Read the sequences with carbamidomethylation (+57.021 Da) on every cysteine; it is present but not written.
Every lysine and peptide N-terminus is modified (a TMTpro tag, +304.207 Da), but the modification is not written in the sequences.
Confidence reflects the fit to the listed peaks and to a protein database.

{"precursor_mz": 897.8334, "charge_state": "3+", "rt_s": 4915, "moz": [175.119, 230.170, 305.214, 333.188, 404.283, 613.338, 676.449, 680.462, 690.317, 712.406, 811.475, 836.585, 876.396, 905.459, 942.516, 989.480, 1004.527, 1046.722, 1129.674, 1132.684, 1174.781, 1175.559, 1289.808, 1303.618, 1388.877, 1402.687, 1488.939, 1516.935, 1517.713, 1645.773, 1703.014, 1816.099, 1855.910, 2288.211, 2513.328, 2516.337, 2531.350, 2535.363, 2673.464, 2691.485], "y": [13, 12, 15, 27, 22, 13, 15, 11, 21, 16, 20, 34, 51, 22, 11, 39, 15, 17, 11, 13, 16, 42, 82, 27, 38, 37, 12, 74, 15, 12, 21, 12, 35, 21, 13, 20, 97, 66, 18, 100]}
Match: VKPIQDVQWLWNQDASR (0.99)
Modified residues: only the fixed ones
Monoisotopic mass: 2690.4790 Da
Backbone bonds with an ion: 12 of 16
Protein match: WD repeat domain 11 (Wdr11, A0A8I6ACB1)
Residues: 113-129
Peptide ends: one end was not made by the enzyme
Order not fixed by the main ion series: P3-I4, N12-D14, A15-S16
Peak labels:
y1: 175.119
tag ion: 305.214
y3: 333.188
b1: 404.283
y6: 690.317
b2: 836.585
y7: 876.396
y8: 989.480
b4: 1046.722
b5: 1174.781
y9: 1175.559
b6: 1289.808
y10: 1303.618
b7: 1388.877
y11: 1402.687
a8: 1488.939
b8: 1516.935
y12: 1517.713
y13: 1645.773
b9: 1703.014
b10: 1816.099
y15: 1855.910
y16: 2288.211
parent: 2691.485

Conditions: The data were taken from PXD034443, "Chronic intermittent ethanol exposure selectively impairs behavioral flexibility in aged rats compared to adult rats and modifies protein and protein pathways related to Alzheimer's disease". Species of origin: Rattus norvegicus. Sample details: material: hippocampus; time: aged (70 weeks old at start); tmt mix: ethanol gavage and water gavage rats; fraction: 16. Digested with trypsin. Acquisition instrument: Q Exactive HF.